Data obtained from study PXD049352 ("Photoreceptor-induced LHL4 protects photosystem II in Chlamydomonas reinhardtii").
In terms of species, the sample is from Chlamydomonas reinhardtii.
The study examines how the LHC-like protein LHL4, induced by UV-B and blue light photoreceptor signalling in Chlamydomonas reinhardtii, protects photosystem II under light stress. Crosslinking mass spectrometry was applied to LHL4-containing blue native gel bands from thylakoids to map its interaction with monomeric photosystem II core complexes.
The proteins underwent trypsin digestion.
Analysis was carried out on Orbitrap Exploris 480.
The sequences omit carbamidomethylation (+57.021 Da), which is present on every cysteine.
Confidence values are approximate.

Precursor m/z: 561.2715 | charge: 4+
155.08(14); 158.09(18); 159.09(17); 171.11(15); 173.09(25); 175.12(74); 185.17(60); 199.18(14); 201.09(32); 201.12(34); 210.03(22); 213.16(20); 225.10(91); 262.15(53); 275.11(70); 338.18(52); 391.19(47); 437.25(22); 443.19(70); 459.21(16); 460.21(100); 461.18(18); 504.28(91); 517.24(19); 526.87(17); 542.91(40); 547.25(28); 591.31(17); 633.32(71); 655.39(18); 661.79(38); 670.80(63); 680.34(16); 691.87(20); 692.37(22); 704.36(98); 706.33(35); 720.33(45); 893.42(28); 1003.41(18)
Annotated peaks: {"y1 +R": 175.12, "y2 +S": 262.15, "y3 +E": 391.19, "y4 +L": 504.28, "y5 +E": 633.32, "y6 +A": 704.36, "b2 +SH": 225.10, "b3 +L": 338.18, "b4 +V": 437.25, "b10++": 517.24, "b13++ +YSG": 670.80, "b14++ +V": 720.33, "y1-NH3": 158.09, "b13-H2O++": 661.79, "internal-VA": 171.11, "internal-AE-CO": 173.09, "internal-LV-CO": 185.17, "internal-AE": 201.09, "internal-VT": 201.12, "internal-LV": 213.16, "internal-ELES": 459.21}
Plausible peptides:
  SHLVTGDEGHYSGVVAELESR (very high)
Formula: C95H148N28O35; Monoisotopic mass: 2241.0662 Da; Precursor error: -4.1 ppm; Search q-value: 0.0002; Observed mass: 2241.057 Da